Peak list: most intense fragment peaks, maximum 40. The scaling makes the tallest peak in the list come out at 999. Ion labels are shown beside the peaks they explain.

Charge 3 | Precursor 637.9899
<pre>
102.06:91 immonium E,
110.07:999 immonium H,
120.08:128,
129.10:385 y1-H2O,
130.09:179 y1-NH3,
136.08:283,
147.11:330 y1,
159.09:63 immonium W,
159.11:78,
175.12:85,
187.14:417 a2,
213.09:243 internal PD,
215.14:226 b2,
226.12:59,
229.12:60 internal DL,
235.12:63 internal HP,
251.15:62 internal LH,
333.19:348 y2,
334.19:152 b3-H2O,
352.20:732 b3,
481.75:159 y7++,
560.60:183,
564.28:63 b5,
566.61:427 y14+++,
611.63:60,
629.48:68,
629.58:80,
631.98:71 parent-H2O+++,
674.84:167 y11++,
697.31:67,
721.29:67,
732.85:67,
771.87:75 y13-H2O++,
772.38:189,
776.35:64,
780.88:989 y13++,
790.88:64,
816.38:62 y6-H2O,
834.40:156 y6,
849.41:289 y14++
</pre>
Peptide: TLHPDLGTDKDKEQ(+0.98)WK
Posterior probability: 0.90
Chemical formula: C84H130N22O29
Theoretical neutral mass: 1910.9374 Da
Matched intensity: 82%
Backbone bonds with an ion: 7 of 15
Measured neutral mass: 1910.948 Da

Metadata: Taxon: Homo sapiens. Conditions of this sample: material: formalin-fixed paraffin-embedded tumor tissue; clinical group: diffuse large B-cell lymphoma; mixed: patient tumor and super-SILAC cell line standard; extract: tryptic peptides, strong anion exchange fractionation. Proteolysis: trypsin. Fragmented by HCD.